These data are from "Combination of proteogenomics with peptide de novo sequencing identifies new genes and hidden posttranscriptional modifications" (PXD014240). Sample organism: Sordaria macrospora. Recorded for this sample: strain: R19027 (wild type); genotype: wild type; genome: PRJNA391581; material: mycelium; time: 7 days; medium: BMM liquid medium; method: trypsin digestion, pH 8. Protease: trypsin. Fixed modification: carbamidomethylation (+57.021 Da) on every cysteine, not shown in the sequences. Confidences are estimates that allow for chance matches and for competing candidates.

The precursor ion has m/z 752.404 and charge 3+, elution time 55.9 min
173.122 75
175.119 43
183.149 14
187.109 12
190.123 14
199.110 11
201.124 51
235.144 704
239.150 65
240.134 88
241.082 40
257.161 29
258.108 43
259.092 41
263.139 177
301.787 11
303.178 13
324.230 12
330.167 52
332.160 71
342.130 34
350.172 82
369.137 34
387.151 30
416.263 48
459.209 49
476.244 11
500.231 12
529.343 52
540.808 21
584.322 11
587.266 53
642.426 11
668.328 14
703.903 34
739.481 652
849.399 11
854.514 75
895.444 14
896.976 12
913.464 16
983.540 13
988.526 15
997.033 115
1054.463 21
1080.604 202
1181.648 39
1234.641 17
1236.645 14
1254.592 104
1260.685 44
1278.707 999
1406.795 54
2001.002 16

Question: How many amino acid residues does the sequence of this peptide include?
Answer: Its length is 19 residues.

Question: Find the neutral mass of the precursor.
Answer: 2254.190 Da, the result of (m/z minus 1.00728) times 3.

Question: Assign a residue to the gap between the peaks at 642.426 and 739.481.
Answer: Difference 97.055, in line with proline (P) (residue mass 97.053).

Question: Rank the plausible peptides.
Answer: YVSLEEQKPTPEDPLLLQR (99%)

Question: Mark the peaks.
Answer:
175.119 y1
187.109 VS internal
199.110 PT internal
201.124 SL internal
235.144 a2
241.082 EE-H2O internal
257.161 QK internal
258.108 EQ internal
259.092 EE internal
263.139 b2
303.178 y2
324.230 PLL internal
330.167 SLE internal
332.160 b3-H2O
342.130 PED internal
350.172 b3
369.137 EEQ-H2O internal
387.151 EEQ internal
416.263 y3
459.209 SLEE internal
529.343 y4
540.808 y9^2
642.426 y5
703.903 y12^2
739.481 y6
849.399 b7
854.514 y7
896.976 y15^2
983.540 y8
988.526 y17-NH3^2
997.033 y17^2
1080.604 y9
1181.648 y10
1260.685 y11-H2O
1278.707 y11
1406.795 y12

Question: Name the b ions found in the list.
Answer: b2, b3 and b7.

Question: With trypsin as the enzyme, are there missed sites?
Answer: None.

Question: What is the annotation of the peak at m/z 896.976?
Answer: m/z 896.976, ion y15^2, the last 15 residues (EEQKPTPEDPLLLQR), charge 2+.